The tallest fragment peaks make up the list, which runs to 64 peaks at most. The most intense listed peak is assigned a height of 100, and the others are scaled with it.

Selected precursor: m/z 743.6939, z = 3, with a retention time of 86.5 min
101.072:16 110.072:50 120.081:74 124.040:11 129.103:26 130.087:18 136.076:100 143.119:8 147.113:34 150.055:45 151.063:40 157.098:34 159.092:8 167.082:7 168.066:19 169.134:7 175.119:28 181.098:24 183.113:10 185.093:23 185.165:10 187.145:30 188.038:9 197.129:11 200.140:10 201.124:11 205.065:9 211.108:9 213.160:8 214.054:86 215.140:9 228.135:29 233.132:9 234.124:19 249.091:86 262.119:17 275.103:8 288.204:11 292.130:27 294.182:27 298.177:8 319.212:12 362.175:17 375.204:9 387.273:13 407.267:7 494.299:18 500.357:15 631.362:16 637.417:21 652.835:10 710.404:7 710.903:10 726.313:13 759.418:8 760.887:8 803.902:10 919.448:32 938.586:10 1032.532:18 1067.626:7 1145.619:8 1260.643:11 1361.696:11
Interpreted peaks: 147.113: y(1) +K, 294.182: y(2) +F, 407.267: y(3) +L, 494.299: y(4) +S, 631.362: y(5) +H, 759.418: y(6) +Q, 919.448: y(7) +C[Carbamidomethyl], 1032.532: y(8) +L, 1145.619: y(9) +L, 1260.643: y(10) +D, 1361.696: y(11) +T, 803.902: y(14)++ +SSA, 249.091: b(2) +TM[Oxidation], 362.175: b(3) +L, 129.103: y(1)-H2O, 130.087: y(1)-NH3, 185.093: b(2)-CH4SO, 298.177: b(3)-CH4SO, 375.204: internal LNF, 101.072: imm Q, 110.072: imm H, 120.081: imm F
Best candidate: TM[Oxidation]LNFSSATDLLC[Carbamidomethyl]QHSLFK - 99%
Chemical formula: C97H153N25O31S2
Monoisotopic mass: 2228.0606 Da
Mass error: -0.3 ppm
Share of listed intensity explained: 40%
Bond coverage: 14 of 18
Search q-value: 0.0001
Protein: Serine/threonine-protein kinase haspin (HASPIN, Q8TF76)
Residues: 780-798
Protein's organism: Homo sapiens
Precursor neutral mass: 2228.060 Da
Order not fixed by the main ion series: T1-M2, N4-F5, S6-A8

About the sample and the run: Source species: Homo sapiens. Sample details: strain: U2OS; material: cells; treatment: MG132 (proteasome inhibitor); dose: 10 µM; time: 4 h; medium: DMEM with 10% fetal bovine serum; extract: diGly (K-ε-GG) antibody enrichment; fraction: pool P2. Proteolysis was carried out with trypsin. Fragmentation was carried out by HCD, with Q Exactive as the instrument.